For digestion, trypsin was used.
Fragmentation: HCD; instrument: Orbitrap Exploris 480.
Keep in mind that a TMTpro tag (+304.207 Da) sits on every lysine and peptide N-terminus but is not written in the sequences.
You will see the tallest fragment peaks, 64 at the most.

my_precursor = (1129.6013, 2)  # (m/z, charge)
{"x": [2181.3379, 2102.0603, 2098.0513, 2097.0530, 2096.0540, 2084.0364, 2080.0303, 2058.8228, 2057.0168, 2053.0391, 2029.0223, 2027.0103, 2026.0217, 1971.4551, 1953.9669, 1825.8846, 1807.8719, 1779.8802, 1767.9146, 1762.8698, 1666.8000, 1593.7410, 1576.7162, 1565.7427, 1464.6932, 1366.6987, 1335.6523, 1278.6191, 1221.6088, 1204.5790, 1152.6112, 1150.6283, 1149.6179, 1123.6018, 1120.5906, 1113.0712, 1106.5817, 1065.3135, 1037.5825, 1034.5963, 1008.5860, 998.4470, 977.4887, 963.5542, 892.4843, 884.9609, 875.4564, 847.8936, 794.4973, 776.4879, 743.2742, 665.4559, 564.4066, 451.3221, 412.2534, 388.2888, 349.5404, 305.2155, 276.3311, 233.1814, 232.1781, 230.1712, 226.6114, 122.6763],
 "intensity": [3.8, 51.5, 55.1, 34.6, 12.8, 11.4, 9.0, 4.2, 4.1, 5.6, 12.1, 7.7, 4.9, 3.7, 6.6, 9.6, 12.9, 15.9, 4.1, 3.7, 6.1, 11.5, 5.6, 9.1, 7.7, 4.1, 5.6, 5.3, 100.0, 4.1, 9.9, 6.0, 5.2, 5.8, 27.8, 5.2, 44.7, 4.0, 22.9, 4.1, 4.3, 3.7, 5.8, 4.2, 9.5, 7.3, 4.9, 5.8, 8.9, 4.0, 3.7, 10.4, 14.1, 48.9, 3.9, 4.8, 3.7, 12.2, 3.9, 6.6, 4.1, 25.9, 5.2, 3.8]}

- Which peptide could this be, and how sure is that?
  GETSGRVDDNEETIK - confident

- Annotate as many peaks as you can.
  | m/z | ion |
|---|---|
| 305.2155 | whole tag |
| 451.3221 | y1 |
| 564.4066 | y2 |
| 665.4559 | y3 |
| 776.4879 | y4-18 |
| 794.4973 | y4 |
| 847.8936 | b13^2 |
| 875.4564 | b6-17 |
| 892.4843 | b6 |
| 1037.5825 | y6 |
| 1106.5817 | b8 |
| 1120.5906 | p-18^2 |
| 1152.6112 | y7 |
| 1204.5790 | b9-17 |
| 1221.6088 | b9 |
| 1335.6523 | b10 |
| 1366.6987 | y9 |
| 1464.6932 | b11 |
| 1565.7427 | a12 |
| 1576.7162 | b12-17 |
| 1593.7410 | b12 |
| 1767.9146 | y13 |
| 1779.8802 | a14 |
| 1807.8719 | b14 |

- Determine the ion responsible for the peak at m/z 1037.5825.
  m/z 1037.5825 corresponds to y6, i.e. the last 6 residues (NEETIK), charge 1+.

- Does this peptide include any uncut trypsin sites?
  It contains 1, located after R6.

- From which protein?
  Adenylate kinase isoenzyme 1 (Ak1, Q9R0Y5), residues 133 to 147.

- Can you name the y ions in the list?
  y1, y2, y3, y4, y6, y7, y9 and y13.